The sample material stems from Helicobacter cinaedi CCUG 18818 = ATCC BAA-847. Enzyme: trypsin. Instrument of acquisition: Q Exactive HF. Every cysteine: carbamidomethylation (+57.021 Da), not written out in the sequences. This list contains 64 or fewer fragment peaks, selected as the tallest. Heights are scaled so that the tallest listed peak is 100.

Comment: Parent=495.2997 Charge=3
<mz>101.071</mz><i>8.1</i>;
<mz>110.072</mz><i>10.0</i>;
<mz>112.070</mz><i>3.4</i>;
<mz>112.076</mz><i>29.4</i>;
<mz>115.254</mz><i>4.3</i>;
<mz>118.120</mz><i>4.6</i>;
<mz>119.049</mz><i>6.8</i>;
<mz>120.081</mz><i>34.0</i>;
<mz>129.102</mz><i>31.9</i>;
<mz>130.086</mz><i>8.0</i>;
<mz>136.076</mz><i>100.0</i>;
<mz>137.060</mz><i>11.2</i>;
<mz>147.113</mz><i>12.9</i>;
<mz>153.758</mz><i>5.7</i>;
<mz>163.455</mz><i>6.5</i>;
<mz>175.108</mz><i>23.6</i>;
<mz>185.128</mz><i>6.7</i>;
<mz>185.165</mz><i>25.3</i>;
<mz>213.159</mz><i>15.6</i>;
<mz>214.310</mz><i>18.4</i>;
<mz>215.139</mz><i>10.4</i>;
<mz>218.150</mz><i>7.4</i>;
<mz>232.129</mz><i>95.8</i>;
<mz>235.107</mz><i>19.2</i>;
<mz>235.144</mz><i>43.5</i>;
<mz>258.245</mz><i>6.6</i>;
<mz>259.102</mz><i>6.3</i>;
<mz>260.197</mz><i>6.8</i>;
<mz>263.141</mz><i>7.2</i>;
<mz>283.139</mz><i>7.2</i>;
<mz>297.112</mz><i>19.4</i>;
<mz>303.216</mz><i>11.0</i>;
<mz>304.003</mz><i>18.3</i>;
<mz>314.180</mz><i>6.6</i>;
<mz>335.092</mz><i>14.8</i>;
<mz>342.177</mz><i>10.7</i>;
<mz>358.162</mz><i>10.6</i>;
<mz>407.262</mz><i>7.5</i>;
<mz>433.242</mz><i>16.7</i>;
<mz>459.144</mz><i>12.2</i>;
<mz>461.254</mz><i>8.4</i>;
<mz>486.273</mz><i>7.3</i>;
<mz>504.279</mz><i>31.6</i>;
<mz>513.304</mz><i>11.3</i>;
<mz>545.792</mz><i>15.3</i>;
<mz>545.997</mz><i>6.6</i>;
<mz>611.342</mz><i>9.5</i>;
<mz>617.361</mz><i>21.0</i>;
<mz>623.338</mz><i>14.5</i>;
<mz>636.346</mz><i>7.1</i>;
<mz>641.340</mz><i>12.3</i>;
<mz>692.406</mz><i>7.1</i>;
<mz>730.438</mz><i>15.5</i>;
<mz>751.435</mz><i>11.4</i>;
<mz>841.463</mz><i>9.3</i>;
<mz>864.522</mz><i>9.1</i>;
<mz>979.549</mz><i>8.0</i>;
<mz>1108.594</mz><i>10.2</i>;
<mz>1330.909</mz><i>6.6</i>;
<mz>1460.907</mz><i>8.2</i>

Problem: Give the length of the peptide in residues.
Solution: 14 residues.

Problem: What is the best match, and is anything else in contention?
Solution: IVAQTLQLLASQAK, probability 99%

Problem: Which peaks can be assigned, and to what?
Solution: 101.071 [immonium Q] | 129.102 [y1-H2O] | 130.086 [y1-NH3] | 147.113 [y1] | 185.165 [a2] | 213.159 [b2] | 218.150 [y2] | 433.242 [y4] | 486.273 [y5-H2O] | 504.279 [y5] | 513.304 [b5] | 617.361 [y6] | 730.438 [y7]
Likely co-fragmented peptide: YVLEDIKSEFLK/3 at m/z 495.27, with 260.197 [y2] | 263.141 [b2] | 407.262 [y3] | 623.338 [y5] | 751.435 [y6] | 864.522 [y7] | 979.549 [y8] | 1108.594 [y9]